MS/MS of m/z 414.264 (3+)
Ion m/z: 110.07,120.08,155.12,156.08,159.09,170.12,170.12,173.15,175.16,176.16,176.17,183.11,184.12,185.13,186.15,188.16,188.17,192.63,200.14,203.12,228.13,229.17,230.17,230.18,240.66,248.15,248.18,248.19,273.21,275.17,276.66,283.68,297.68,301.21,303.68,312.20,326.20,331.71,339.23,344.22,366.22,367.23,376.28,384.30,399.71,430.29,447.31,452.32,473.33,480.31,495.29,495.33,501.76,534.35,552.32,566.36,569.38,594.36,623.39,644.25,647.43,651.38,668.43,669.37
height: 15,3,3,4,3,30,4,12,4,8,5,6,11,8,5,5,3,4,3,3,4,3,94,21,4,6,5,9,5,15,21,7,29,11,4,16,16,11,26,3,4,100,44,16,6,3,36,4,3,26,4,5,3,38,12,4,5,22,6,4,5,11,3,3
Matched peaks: 367.23 = b1, 230.17 = cleaved tag, 376.28 = y1, 534.35 = y3, 447.31 = y2, 297.68 = b3(2+), 480.31 = b2, 339.23 = a1, 594.36 = b3, 110.07 = imm H, 184.12 = b1(2+), 647.43 = y4, 452.32 = a2, 566.36 = a3, 228.13 = int. LN, 240.66 = b2(2+), 200.14 = int. LN-CO
Potential peptides:
1. [TMT6plex]-HLNLSAK[TMT6plex] | confident, 98%
Formula: C50[13C]8H99N13[15N]2O14; Calculated mass: 1239.7705 Da; Backbone bonds with an ion: 6 of 6; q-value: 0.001; Observed mass: 1239.770 Da

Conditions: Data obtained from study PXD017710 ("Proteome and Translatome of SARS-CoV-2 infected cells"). The biological material was derived from Homo sapiens. Sample details: run type: fraction series; material: cells; fraction: 6. Cleavage enzyme: trypsin. Note that the data were acquired on Q Exactive HF with HCD fragmentation.